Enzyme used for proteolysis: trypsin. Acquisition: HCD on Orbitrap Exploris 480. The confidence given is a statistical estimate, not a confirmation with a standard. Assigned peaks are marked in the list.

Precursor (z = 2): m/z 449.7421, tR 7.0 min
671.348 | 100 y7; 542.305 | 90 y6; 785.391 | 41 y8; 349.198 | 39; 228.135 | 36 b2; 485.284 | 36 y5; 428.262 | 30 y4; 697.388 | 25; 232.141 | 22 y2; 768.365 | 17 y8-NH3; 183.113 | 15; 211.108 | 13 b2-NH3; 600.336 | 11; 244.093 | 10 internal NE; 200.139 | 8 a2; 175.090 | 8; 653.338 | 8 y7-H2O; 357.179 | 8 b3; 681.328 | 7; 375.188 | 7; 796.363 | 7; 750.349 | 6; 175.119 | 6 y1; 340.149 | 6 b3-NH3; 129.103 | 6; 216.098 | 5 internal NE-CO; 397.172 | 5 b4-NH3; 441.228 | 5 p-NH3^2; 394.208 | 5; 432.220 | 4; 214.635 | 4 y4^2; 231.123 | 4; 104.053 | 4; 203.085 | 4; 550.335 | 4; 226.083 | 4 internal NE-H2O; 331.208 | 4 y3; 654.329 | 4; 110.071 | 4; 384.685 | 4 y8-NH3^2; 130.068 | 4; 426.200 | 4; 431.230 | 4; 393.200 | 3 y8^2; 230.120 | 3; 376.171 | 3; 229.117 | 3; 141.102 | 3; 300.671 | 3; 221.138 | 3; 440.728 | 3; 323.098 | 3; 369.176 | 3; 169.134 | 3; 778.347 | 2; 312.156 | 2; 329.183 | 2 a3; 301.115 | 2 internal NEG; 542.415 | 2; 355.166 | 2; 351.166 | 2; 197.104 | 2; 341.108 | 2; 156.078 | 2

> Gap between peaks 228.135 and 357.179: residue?
Delta = 129.044; match: glutamate (E) (residue mass 129.043).

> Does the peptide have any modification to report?
None.

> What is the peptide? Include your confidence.
LNEGGPVGR
Confidence: 99%

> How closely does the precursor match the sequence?
The theoretical value, m/z 449.7407, yields a relative error of +3.1 ppm.